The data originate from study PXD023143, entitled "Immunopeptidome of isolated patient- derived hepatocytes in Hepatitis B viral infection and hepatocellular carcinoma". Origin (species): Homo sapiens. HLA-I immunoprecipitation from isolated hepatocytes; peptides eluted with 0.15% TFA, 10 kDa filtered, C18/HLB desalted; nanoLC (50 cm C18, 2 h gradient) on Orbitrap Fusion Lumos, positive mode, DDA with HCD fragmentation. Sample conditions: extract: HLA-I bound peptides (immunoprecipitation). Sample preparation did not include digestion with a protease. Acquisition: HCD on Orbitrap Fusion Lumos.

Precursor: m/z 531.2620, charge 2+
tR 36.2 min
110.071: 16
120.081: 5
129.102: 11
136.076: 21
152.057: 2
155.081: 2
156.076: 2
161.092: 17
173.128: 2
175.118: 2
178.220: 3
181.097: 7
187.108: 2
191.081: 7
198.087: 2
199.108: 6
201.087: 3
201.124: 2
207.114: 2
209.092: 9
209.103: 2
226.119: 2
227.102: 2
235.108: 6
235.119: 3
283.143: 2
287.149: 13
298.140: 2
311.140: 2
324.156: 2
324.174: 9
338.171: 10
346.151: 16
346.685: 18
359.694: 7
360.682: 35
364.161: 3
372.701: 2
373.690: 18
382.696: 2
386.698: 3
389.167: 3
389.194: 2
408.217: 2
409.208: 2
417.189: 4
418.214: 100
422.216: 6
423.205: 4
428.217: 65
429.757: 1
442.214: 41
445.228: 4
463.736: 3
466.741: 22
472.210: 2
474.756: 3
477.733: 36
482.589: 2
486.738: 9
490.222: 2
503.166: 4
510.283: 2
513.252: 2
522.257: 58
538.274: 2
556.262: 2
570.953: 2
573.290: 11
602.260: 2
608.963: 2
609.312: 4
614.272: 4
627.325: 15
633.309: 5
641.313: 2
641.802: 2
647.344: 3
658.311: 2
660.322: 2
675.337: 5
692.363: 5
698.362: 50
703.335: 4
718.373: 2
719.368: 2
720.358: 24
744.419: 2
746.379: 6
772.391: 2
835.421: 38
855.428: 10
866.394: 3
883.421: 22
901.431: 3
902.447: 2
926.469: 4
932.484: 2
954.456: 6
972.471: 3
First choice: EPHARFYAA - 0.99
PTMs: none | Molecular formula: C49H68N14O13 | Calculated mass: 1060.5090 Da | Matched intensity: 67% | Bond coverage: 7 of 8
Ion assignments:
y7^2+	418.214
p-H2O^2+	522.257
y6	698.362
b7-H2O^2+	442.214
y7	835.421
b8-H2O^2+	477.733
b6-H2O^2+	360.682
b6-H2O	720.358
b7-H2O	883.421
y8^2+	466.741
Y immonium	136.076
y2	161.092
H immonium	110.071
b3-H2O	346.151
y5	627.325
b5-H2O^2+	287.149
b5-H2O	573.290
b8^2+	486.738
b2-H2O	209.092
a2	199.108
b8-H2O	954.456
internal-YA	235.108
F immonium	120.081
b4-H2O	417.189
b3	364.161
b8	972.471
b7	901.431
internal-PH	235.119
internal-HA	209.103
internal-FY	311.140
y3	324.156
internal-FY-CO	283.143
internal-ARFY	538.274
internal-YA-CO	207.114
internal-PHARFY	772.391
b2	227.102